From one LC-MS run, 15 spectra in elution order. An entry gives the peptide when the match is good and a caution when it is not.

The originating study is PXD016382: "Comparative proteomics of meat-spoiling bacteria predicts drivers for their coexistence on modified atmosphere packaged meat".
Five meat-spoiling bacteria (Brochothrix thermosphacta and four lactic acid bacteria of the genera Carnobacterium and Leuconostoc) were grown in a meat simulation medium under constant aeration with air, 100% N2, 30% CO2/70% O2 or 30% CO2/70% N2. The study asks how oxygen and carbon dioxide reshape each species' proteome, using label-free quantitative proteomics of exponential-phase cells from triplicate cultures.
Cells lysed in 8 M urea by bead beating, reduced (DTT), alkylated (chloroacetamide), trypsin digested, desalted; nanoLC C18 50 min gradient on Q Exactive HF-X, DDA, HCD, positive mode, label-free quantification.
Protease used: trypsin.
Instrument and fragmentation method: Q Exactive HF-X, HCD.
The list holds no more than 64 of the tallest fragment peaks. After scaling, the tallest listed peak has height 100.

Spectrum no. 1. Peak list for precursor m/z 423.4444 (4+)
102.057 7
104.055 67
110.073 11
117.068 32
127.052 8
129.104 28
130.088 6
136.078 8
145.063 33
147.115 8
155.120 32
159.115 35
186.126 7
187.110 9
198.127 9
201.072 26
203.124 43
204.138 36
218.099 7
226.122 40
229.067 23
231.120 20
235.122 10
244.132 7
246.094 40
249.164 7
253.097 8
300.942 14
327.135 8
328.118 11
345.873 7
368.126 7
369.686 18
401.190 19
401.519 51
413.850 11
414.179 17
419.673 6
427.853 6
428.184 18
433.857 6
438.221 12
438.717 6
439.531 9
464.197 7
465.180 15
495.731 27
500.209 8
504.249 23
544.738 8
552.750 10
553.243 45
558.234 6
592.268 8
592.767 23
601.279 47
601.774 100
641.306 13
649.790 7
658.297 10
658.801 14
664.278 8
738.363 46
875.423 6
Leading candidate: GSVMN(+0.98)PNDHPHGGGEGK
Estimated confidence: low, 40%
Alternative assignments: GSVMNPN(+0.98)DHPHGGGEGK, very low, 35%; GSVMNPNDHPHGGGEGK with an M+1 precursor, very low, 20%
Neutral mass: 1689.748 Da
Assignments (first sequence):
| m/z | ion |
|---|---|
| 102.057 | Imm-E |
| 104.055 | Imm-M |
| 110.073 | Imm-H |
| 117.068 | a2 |
| 127.052 | b2-H2O |
| 129.104 | y1-H2O |
| 130.088 | y1-NH3 |
| 145.063 | b2 |
| 147.115 | y1 |
| 186.126 | y2-H2O |
| 187.110 | y2-NH3 |
| 203.124 | internal VM-CO |
| 204.138 | y2 |
| 226.122 | b3-H2O |
| 231.120 | internal VM |
| 235.122 | internal HP |
| 244.132 | b3 |
| 253.097 | internal DH |
| 327.135 | internal N(+0.98)PN |
| 369.686 | y8^2+ |
| 401.190 | y12^3+ |
| 438.221 | y9^2+ |
| 439.531 | y13^3+ |
| 464.197 | internal PNDH |
| 495.731 | y10^2+ |
| 504.249 | y6 |
| 552.750 | y11^2+ |
| 592.268 | y12-H2O^2+ |
| 592.767 | y12-NH3^2+ |
| 601.279 | y12^2+ |
| 641.306 | y7 |
| 649.790 | y13-H2O^2+ |
| 658.801 | y13^2+ |
| 738.363 | y8 |
| 875.423 | y9 |

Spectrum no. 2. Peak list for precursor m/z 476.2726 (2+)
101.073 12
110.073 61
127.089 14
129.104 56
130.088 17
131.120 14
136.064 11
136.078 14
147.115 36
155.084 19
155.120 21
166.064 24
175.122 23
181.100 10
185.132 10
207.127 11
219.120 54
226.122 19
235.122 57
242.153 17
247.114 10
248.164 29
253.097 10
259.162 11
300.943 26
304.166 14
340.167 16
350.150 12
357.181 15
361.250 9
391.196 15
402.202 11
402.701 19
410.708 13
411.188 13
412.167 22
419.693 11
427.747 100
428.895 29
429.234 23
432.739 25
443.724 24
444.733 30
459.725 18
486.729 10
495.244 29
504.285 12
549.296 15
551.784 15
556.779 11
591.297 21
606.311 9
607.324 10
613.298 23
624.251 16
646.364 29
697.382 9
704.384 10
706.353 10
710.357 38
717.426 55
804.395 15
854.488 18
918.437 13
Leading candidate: PHDIQITK
Estimated confidence: very high, 99%
Species: Brochothrix thermosphacta; Neutral mass: 950.531 Da; Termini: one end was not made by the enzyme; Order taken from the database: I4-Q5
Assignments:
| m/z | ion |
|---|---|
| 101.073 | Imm-Q |
| 110.073 | Imm-H |
| 129.104 | y1-H2O |
| 130.088 | y1-NH3 |
| 147.115 | y1 |
| 207.127 | a2 |
| 235.122 | b2 |
| 248.164 | y2 |
| 350.150 | b3 |
| 357.181 | internal DIQ |
| 361.250 | y3 |
| 427.747 | y7^2+ |
| 591.297 | b5 |
| 704.384 | b6 |
| 717.426 | y6 |
| 854.488 | y7 |

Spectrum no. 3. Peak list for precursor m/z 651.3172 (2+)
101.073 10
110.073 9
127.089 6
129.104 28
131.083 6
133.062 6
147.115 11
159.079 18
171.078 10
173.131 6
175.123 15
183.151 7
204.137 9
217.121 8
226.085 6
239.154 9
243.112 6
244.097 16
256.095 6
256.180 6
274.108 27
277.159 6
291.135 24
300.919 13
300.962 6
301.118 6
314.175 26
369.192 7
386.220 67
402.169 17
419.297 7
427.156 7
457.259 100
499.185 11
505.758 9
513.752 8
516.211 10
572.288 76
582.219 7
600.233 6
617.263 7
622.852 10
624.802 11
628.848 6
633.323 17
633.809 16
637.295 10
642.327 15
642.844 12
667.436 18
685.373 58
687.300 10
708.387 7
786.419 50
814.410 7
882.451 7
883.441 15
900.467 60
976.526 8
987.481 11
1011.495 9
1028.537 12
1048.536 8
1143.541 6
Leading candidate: TGDQNTLDAPNR
Estimated confidence: very high, 99%
Neutral mass: 1300.620 Da; Termini: one end was not made by the enzyme; Order taken from the database: T1-G2, P10-N11
Assignments:
| m/z | ion |
|---|---|
| 101.073 | Imm-Q |
| 131.083 | a2 |
| 159.079 | b2 |
| 175.123 | y1 |
| 243.112 | internal QN |
| 244.097 | internal DQ |
| 256.095 | b3-H2O |
| 274.108 | b3 |
| 301.118 | internal GDQ |
| 369.192 | y3-NH3 |
| 386.220 | y3 |
| 402.169 | b4 |
| 457.259 | y4 |
| 499.185 | b5-NH3 |
| 505.758 | y9-H2O^2+ |
| 516.211 | b5 |
| 572.288 | y5 |
| 600.233 | b6-NH3 |
| 617.263 | b6 |
| 685.373 | y6 |
| 786.419 | y7 |
| 882.451 | y8-H2O |
| 883.441 | y8-NH3 |
| 900.467 | y8 |
| 1011.495 | y9-NH3 |
| 1028.537 | y9 |

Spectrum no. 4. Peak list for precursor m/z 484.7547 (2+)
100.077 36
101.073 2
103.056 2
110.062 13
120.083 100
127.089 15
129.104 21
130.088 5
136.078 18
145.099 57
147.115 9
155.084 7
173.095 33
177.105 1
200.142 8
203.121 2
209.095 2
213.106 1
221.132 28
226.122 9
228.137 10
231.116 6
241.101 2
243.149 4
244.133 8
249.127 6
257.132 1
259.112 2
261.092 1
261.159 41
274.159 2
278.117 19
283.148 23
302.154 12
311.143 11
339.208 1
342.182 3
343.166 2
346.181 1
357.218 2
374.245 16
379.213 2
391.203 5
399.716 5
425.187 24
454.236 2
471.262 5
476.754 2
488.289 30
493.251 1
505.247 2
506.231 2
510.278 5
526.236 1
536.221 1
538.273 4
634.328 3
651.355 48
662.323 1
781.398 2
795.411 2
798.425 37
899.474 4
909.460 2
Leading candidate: not identified
Neutral mass: 967.495 Da

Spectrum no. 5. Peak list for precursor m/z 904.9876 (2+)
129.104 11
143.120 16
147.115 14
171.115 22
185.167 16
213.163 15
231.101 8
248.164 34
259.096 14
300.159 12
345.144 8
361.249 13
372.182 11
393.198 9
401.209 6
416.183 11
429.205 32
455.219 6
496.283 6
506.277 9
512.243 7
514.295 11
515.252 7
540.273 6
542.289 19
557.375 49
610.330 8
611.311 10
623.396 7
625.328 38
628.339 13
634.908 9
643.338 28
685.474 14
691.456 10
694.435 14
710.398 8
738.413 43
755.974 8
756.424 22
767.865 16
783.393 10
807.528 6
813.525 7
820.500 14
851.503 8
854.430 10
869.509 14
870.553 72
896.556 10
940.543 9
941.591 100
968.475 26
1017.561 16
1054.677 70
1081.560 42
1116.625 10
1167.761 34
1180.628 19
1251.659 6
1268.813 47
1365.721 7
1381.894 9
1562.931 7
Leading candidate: LVTENAVLNANYIM(+15.99)AR with an M+1 precursor
Estimated confidence: very high, 99%
Species: Brochothrix thermosphacta; Neutral mass: 1807.961 Da (M+1 peak); Order taken from the database: L1-V2, T3-E4, N11-Y12, M14-R16
Assignments:
| m/z | ion |
|---|---|
| 185.167 | a2 |
| 213.163 | b2 |
| 393.198 | y3 |
| 506.277 | y4 |
| 540.273 | b5-NH3 |
| 610.330 | b6-H2O |
| 611.311 | b6-NH3 |
| 628.339 | b6 |
| 783.393 | y6 |
| 854.430 | y7 |
| 968.475 | y8 |
| 1017.561 | y9-CH4SO |
| 1081.560 | y9 |
| 1116.625 | y10-CH4SO |
| 1180.628 | y10 |
| 1251.659 | y11 |
| 1365.721 | y12 |

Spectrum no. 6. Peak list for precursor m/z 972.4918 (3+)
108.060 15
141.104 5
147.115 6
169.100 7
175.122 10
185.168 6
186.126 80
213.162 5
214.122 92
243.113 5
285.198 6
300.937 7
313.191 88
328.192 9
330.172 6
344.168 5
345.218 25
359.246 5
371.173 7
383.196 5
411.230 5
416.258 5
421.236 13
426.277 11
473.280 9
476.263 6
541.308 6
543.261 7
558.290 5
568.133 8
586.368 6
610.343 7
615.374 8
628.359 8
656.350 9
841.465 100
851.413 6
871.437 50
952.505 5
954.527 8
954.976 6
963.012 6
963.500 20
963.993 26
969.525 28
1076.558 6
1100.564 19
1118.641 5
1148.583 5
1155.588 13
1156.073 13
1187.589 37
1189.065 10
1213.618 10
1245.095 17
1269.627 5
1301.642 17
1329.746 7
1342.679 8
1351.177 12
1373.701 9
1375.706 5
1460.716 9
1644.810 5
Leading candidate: NVVIDPVM(+15.99)VC(+57.02)KGEDELMQPENAAAIR with an M+1 precursor
Estimated confidence: high, 90%
Neutral mass: 2914.454 Da (M+1 peak); Order taken from the database: N1-V2, P6-E15, P19-A23, A24-I25
Assignments:
| m/z | ion |
|---|---|
| 175.122 | y1 |
| 185.168 | internal VI-CO |
| 186.126 | a2 |
| 213.162 | internal VI |
| 214.122 | b2 |
| 285.198 | a3 |
| 313.191 | b3 |
| 328.192 | internal VID |
| 344.168 | internal PVM(+15.99) |
| 359.246 | y3 |
| 421.236 | y8^2+ |
| 426.277 | b4 |
| 476.263 | y9-H2O^2+ |
| 541.308 | b5 |
| 841.465 | y8 |
| 851.413 | b15^2+ |
| 952.505 | y9-NH3 |
| 969.525 | y9 |
| 1100.564 | y10 |
| 1155.588 | y21-CH4SO^2+ |
| 1187.589 | y21^2+ |
| 1245.095 | y22^2+ |
| 1301.642 | y23^2+ |
| 1351.177 | y24^2+ |

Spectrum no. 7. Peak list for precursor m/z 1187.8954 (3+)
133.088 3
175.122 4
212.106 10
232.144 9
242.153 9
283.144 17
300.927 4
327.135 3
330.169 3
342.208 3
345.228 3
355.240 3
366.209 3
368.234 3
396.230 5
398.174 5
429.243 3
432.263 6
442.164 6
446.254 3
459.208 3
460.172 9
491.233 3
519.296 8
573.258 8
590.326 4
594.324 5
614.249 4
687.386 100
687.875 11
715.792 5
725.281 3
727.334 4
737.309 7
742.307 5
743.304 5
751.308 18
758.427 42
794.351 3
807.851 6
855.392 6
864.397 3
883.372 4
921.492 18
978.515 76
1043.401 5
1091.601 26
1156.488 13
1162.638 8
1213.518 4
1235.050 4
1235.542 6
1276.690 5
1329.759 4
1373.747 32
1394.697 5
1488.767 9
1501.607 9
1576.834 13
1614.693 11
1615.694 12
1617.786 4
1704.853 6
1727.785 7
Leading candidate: MENEELHC(+57.02)IGC(+57.02)GAIIQSEDPNALGYAPASSLGR with an M+2 precursor
Estimated confidence: moderate, 80%
Alternative assignments: MENEELHC(+57.02)IGC(+57.02)GAIIQ(+0.98)SEDPNALGYAPASSLGR with an M+1 precursor, very low, 20%
Species: Brochothrix thermosphacta; Neutral mass: 3560.664 Da (M+2 peak)
Assignments (first sequence):
| m/z | ion |
|---|---|
| 175.122 | y1 |
| 212.106 | internal PN |
| 232.144 | y2 |
| 242.153 | internal IQ |
| 283.144 | internal PNA |
| 327.135 | internal DPN |
| 345.228 | y3 |
| 355.240 | internal IIQ |
| 396.230 | internal PNAL |
| 398.174 | internal DPNA |
| 432.263 | y4 |
| 460.172 | internal QSED |
| 519.296 | y5 |
| 687.386 | y7 |
| 715.792 | b12^2+ |
| 742.307 | b13-H2O^2+ |
| 751.308 | b13^2+ |
| 758.427 | y8 |
| 807.851 | b14^2+ |
| 855.392 | b15-H2O^2+ |
| 864.397 | b15^2+ |
| 883.372 | b7 |
| 921.492 | y9 |
| 978.515 | y10 |
| 1043.401 | b8 |
| 1091.601 | y11 |
| 1156.488 | b9 |
| 1162.638 | y12 |
| 1213.518 | b10 |
| 1235.050 | b22^2+ |
| 1235.542 | b22^2+ 13C |
| 1276.690 | y13 |
| 1373.747 | y14 |
| 1488.767 | y15 |
| 1501.607 | b13 |
| 1614.693 | b14 |
| 1615.694 | b14 13C |
| 1704.853 | y17 |
| 1727.785 | b15 |

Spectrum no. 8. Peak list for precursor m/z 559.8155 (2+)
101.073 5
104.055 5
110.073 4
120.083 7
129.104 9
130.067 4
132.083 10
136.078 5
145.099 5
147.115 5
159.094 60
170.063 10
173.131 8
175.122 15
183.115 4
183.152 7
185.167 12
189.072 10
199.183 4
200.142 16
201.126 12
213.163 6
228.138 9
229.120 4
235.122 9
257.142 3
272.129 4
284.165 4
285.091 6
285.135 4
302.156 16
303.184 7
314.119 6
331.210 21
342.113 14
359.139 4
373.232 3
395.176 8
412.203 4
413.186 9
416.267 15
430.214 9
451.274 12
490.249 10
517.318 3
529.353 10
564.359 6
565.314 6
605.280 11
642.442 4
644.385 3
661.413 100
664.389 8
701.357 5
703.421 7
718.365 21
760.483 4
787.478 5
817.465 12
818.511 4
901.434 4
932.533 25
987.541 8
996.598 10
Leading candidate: WN(+0.98)GVPIYIR
Estimated confidence: very high, 99%
Species: Brochothrix thermosphacta; Neutral mass: 1117.616 Da; Order taken from the database: N2-G3, Y7-I8
Assignments:
| m/z | ion |
|---|---|
| 136.078 | Imm-Y |
| 159.094 | Imm-W |
| 175.122 | y1 |
| 272.129 | internal N(+0.98)GV |
| 285.091 | b2-NH3 |
| 331.210 | y5^2+ |
| 342.113 | b3-NH3 |
| 359.139 | b3 |
| 451.274 | y3 |
| 564.359 | y4 |
| 644.385 | y5-NH3 |
| 661.413 | y5 |
| 760.483 | y6 |
| 932.533 | y8 |

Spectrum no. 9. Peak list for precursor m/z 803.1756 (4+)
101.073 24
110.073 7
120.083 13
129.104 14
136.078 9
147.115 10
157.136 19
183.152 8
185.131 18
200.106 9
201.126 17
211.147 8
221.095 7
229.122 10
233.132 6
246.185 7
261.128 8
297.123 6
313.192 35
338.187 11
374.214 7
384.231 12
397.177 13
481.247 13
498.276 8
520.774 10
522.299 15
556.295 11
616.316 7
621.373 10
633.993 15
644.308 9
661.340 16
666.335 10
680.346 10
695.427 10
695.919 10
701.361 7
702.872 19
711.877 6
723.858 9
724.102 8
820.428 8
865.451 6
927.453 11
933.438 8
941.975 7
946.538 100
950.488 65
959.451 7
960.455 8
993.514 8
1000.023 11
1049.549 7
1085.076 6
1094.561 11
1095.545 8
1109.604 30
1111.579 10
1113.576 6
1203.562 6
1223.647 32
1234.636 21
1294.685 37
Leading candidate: EVADLGADGVLAVVPYYNKPSQAGIYAHYK with an M+1 precursor
Estimated confidence: moderate, 65%
Alternative assignments: EVAN(+0.98)LGADGVLAVVPYYNKPSQAGIYAHYK with an M+1 precursor, very low, 25%
Neutral mass: 3208.673 Da (M+1 peak)
Assignments (first sequence):
| m/z | ion |
|---|---|
| 101.073 | Imm-Q |
| 110.073 | Imm-H |
| 129.104 | y1-H2O |
| 136.078 | Imm-Y |
| 147.115 | y1 |
| 201.126 | a2 |
| 229.122 | b2 |
| 313.192 | internal KPS |
| 397.177 | b4-H2O |
| 633.993 | y16^3+ |
| 666.335 | internal PYYNK |
| 820.428 | y14^2+ |
| 927.453 | b10 |
| 941.975 | y16-NH3^2+ |
| 950.488 | y16^2+ |
| 1000.023 | y17^2+ |
| 1049.549 | y18^2+ |
| 1085.076 | y19^2+ |
| 1111.579 | b12 |
| 1234.636 | y11 |

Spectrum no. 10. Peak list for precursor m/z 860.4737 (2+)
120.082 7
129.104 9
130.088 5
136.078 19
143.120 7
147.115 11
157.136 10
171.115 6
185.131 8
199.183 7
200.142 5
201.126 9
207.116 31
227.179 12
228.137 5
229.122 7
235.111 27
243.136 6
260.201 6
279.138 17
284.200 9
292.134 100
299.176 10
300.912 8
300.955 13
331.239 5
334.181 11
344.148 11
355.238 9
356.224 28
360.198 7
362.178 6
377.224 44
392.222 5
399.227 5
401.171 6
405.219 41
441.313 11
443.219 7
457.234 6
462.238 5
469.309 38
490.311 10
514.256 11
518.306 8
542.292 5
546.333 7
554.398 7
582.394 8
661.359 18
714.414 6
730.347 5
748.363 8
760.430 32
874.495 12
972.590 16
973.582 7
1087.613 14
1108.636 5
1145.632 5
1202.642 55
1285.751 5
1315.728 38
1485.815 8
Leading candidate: AYGLIDDIVVS(+27.99)SQALK
Estimated confidence: high, 85%
Species: Brochothrix thermosphacta; Neutral mass: 1718.933 Da; Order taken from the database: A1-Y2, I8-V9, S12-Q13
Assignments:
| m/z | ion |
|---|---|
| 129.104 | y1-H2O |
| 130.088 | y1-NH3 |
| 136.078 | Imm-Y |
| 143.120 | internal GL-CO |
| 147.115 | y1 |
| 157.136 | internal AL-CO |
| 171.115 | internal GL |
| 185.131 | internal AL |
| 199.183 | internal LI-CO |
| 201.126 | internal ID-CO |
| 207.116 | a2 |
| 227.179 | internal LI |
| 229.122 | internal ID |
| 235.111 | b2 |
| 260.201 | y2 |
| 284.200 | internal GLI |
| 292.134 | b3 |
| 331.239 | y3 |
| 334.181 | internal YGL |
| 344.148 | internal IDD |
| 377.224 | a4 |
| 399.227 | internal GLID |
| 405.219 | b4 |
| 443.219 | internal DDIV |
| 457.234 | internal LIDD |
| 490.311 | a5 |
| 518.306 | b5 |
| 546.333 | y5 |
| 661.359 | y6 |
| 730.347 | b7-H2O |
| 748.363 | b7 |
| 760.430 | y7 |
| 972.590 | y9 |
| 1087.613 | y10 |
| 1202.642 | y11 |
| 1315.728 | y12 |

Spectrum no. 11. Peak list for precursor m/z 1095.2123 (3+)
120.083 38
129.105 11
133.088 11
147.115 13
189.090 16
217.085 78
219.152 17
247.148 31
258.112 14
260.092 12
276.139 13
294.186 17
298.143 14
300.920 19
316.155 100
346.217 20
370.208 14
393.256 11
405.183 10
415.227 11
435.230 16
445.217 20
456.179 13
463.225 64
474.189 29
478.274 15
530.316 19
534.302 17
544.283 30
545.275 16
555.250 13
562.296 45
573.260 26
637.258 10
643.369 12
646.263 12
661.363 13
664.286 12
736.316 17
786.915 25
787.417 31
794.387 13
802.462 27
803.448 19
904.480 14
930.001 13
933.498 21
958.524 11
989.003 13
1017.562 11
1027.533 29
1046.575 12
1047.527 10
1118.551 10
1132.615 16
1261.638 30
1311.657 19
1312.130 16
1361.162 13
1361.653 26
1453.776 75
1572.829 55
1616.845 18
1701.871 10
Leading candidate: SEVFVVEQEC(+57.02)VFQEPTIEDLTC(+57.02)LHVFK with an M+1 precursor
Estimated confidence: high, 95%
Neutral mass: 3282.615 Da (M+1 peak); Order taken from the database: S1-E2, E7-E9, C10-V11, F12-Q13, P15-I17, E18-D19, T21-L23
Assignments:
| m/z | ion |
|---|---|
| 120.083 | Imm-F |
| 129.105 | y1-H2O |
| 147.115 | y1 |
| 189.090 | a2 |
| 217.085 | b2 |
| 219.152 | internal VF-CO |
| 247.148 | internal VF |
| 258.112 | internal EQ |
| 276.139 | internal FQ |
| 294.186 | y2 |
| 298.143 | b3-H2O |
| 316.155 | b3 |
| 346.217 | internal VFV |
| 393.256 | y3 |
| 405.183 | internal FQE |
| 435.230 | a4 |
| 445.217 | b4-H2O |
| 463.225 | b4 |
| 530.316 | y4 |
| 534.302 | a5 |
| 544.283 | b5-H2O |
| 562.296 | b5 |
| 661.363 | b6 |
| 786.915 | y13^2+ |
| 787.417 | y13^2+ 13C |
| 904.480 | y7 |
| 989.003 | y16^2+ |
| 1017.562 | y8 |
| 1047.527 | b9 |
| 1118.551 | y18^2+ |
| 1261.638 | y10 |
| 1361.162 | y22^2+ |
| 1361.653 | y22^2+ 13C |
| 1572.829 | y13 |
| 1701.871 | y14 |

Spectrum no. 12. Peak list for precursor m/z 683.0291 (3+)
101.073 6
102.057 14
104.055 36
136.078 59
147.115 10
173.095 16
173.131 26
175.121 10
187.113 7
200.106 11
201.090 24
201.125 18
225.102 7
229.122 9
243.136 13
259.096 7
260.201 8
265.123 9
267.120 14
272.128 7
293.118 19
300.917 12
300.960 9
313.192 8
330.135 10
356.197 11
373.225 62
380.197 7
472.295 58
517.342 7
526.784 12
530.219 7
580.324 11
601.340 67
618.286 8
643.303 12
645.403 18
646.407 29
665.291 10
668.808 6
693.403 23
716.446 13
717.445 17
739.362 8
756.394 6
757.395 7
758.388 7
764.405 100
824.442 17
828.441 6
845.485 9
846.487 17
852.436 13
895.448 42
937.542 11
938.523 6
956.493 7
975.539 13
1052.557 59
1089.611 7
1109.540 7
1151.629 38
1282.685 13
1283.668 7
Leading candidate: SIIEHIMLDVMYEVPTR with an M+1 precursor
Estimated confidence: very high, 99%
Species: Brochothrix thermosphacta; Neutral mass: 2046.065 Da (M+1 peak); Order taken from the database: S1-I2, I3-H5, P15-T16
Assignments:
| m/z | ion |
|---|---|
| 102.057 | Imm-E |
| 104.055 | Imm-M |
| 136.078 | Imm-Y |
| 173.131 | a2 |
| 175.121 | y1 |
| 187.113 | y3^2+ |
| 201.125 | b2 |
| 229.122 | internal LD |
| 243.136 | internal IE |
| 265.123 | internal YE-CO |
| 293.118 | internal YE |
| 356.197 | y3-NH3 |
| 373.225 | y3 |
| 380.197 | internal IEH |
| 472.295 | y4 |
| 526.784 | b9^2+ |
| 580.324 | b5 |
| 601.340 | y5 |
| 693.403 | b6 |
| 764.405 | y6 |
| 824.442 | b7 |
| 895.448 | y7 |
| 937.542 | b8 |
| 1052.557 | b9 |
| 1109.540 | y9 |
| 1151.629 | b10 |
| 1282.685 | b11 |

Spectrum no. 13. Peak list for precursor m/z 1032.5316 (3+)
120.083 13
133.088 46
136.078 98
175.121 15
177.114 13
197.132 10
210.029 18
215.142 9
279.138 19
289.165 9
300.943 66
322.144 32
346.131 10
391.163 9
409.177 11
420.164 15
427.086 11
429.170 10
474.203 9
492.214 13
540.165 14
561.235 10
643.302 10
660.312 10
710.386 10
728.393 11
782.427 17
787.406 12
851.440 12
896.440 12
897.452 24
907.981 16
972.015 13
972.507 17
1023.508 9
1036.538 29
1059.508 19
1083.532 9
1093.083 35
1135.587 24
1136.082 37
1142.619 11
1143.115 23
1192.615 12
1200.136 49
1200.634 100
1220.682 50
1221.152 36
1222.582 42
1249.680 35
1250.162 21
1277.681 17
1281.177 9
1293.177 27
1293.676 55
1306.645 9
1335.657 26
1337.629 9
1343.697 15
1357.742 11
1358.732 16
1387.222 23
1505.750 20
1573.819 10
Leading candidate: TGYSTSVDVLEQLQSEHPIIDLVMTYR with an M+1 precursor
Estimated confidence: very high, 99%
Species: Brochothrix thermosphacta; Neutral mass: 3094.573 Da (M+1 peak); Order taken from the database: T1-Y3, S15-E16, P18-I20, L22-Y26
Assignments:
| m/z | ion |
|---|---|
| 136.078 | Imm-Y |
| 175.121 | y1 |
| 322.144 | b3 |
| 391.163 | b4-H2O |
| 409.177 | b4 |
| 492.214 | b5-H2O |
| 782.427 | y6 |
| 787.406 | y13^2+ |
| 851.440 | y14^2+ |
| 897.452 | y7 |
| 907.981 | y15^2+ |
| 972.015 | y16^2+ |
| 1023.508 | b10 |
| 1036.538 | y17^2+ |
| 1093.083 | y18^2+ |
| 1142.619 | y19^2+ |
| 1143.115 | y19^2+ 13C |
| 1200.136 | y20^2+ |
| 1200.634 | y20^2+ 13C |
| 1220.682 | y10 |
| 1249.680 | y21^2+ |
| 1293.177 | y22^2+ |
| 1293.676 | y22^2+ 13C |
| 1343.697 | y23^2+ |
| 1357.742 | y11 |
| 1387.222 | y24^2+ |
| 1573.819 | y13 |

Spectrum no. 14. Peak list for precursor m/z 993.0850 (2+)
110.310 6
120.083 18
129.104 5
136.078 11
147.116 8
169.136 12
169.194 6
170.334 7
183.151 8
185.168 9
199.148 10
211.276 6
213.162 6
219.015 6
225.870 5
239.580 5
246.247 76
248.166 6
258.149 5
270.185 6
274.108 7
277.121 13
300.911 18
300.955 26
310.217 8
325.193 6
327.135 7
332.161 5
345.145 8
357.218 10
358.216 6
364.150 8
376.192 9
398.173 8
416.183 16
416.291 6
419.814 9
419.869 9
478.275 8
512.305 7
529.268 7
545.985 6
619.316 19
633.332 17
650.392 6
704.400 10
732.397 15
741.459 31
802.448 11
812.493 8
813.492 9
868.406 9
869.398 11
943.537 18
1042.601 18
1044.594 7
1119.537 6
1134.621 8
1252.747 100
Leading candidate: VVFESGLPIVMAPLDVGLK with an M+1 precursor
Estimated confidence: high, 90%
Species: Brochothrix thermosphacta; Neutral mass: 1984.155 Da (M+1 peak); Order taken from the database: F3-G6, P8-I9, P13-D15, V16-L18
Assignments:
| m/z | ion |
|---|---|
| 120.083 | Imm-F |
| 129.104 | y1-H2O |
| 147.116 | y1 |
| 199.148 | b2 |
| 258.149 | internal SGL |
| 270.185 | internal VGL |
| 274.108 | internal ESG |
| 310.217 | internal PIV |
| 376.192 | internal VFE |
| 416.291 | y4 |
| 619.316 | b6 |
| 704.400 | a7 |
| 732.397 | b7 |
| 741.459 | y7 |
| 812.493 | y8 |
| 813.492 | y8 13C |
| 943.537 | y9 |
| 1042.601 | y10 |
| 1252.747 | y12 |

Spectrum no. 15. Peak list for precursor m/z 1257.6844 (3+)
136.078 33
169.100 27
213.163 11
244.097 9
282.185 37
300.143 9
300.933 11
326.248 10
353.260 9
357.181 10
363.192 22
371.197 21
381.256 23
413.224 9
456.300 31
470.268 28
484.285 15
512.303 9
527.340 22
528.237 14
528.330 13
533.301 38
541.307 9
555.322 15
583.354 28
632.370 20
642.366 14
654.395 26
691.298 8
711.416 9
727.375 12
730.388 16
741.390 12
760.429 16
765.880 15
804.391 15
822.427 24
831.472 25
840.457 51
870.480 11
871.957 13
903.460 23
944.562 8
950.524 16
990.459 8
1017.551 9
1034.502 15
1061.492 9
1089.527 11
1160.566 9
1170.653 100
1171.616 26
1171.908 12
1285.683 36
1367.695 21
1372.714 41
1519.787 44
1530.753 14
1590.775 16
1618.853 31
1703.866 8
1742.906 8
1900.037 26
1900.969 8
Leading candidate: VLLITEDNKQGSVIGEVSAIIGENC(+57.02)LFDLDAPIAR with an M+1 precursor
Estimated confidence: high, 85%
Species: Brochothrix thermosphacta; Neutral mass: 3770.031 Da (M+1 peak); Order taken from the database: V1-L2, I4-K9, Q10-I20, G22-L26, D28-L29, P32-R35
Assignments:
| m/z | ion |
|---|---|
| 213.163 | b2 |
| 326.248 | b3 |
| 456.300 | y4 |
| 527.340 | y5 |
| 642.366 | y6 |
| 840.457 | b16-NH3^2+ |
| 870.480 | y8 |
| 1017.551 | y9 |
| 1372.714 | y26^2+ |
| 1590.775 | y14 |
| 1703.866 | y15 |